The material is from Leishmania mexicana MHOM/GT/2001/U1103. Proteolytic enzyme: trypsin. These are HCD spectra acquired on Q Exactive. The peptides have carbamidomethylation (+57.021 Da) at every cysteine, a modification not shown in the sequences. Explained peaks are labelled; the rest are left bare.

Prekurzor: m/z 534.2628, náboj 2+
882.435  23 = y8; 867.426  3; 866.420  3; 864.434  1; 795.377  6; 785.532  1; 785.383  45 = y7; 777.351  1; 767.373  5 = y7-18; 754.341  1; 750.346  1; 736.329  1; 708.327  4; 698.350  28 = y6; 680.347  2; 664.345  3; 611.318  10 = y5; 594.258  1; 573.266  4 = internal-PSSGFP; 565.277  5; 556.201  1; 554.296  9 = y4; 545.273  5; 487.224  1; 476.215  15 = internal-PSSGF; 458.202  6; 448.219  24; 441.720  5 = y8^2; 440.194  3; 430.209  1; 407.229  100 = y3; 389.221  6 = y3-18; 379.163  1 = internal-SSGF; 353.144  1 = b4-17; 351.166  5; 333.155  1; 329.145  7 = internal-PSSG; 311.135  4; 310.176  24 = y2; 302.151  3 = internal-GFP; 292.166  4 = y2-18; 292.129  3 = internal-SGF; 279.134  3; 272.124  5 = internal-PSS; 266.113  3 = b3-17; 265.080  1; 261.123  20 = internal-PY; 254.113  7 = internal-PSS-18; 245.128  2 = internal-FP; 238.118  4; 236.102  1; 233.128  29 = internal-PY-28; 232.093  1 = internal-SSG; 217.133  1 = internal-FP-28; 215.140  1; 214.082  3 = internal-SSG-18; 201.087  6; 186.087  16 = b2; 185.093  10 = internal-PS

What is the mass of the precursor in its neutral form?
1066.511 Da, found by subtracting 1.00728 from the m/z and multiplying the difference by 2.

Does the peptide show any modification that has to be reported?
No, nothing to report.

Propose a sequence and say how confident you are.
ANPSSGFPYK 99%

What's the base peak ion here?
The ion y3 gives the peak at m/z 407.229; it corresponds to the last 3 residues (PYK), charge 1+.

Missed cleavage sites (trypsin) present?
No missed cleavages.